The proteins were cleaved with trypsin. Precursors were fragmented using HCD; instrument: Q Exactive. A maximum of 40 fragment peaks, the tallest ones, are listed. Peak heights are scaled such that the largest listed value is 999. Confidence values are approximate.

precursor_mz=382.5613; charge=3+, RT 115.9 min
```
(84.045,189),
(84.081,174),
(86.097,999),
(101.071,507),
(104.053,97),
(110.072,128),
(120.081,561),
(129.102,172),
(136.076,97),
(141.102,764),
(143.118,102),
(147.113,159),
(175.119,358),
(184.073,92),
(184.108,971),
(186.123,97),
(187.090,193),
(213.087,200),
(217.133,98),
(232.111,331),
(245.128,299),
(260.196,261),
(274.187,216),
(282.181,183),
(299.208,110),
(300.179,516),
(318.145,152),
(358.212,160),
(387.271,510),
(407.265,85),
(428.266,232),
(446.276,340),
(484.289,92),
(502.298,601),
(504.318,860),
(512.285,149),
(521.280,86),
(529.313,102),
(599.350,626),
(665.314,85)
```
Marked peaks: 84.08 imm(K-NH3), 86.10 imm(L/I), 120.08 imm(F), 141.10 b2-H2O++, 175.12 y1, 186.12 b1, 213.09 int PD, 274.19 y2, 282.18 b2-NH3, 299.21 b2, 300.18 y5++, 387.27 y3, 428.27 b3-H2O, 446.28 b3, 484.29 y4-H2O, 502.30 y4, 529.31 b4-H2O, 599.35 y5
Peptide: [+57.0215]-KLFTPDLVR 80%; or K[+57.0215]LFTPDLVR 5%
Precursor neutral mass: 1144.662 Da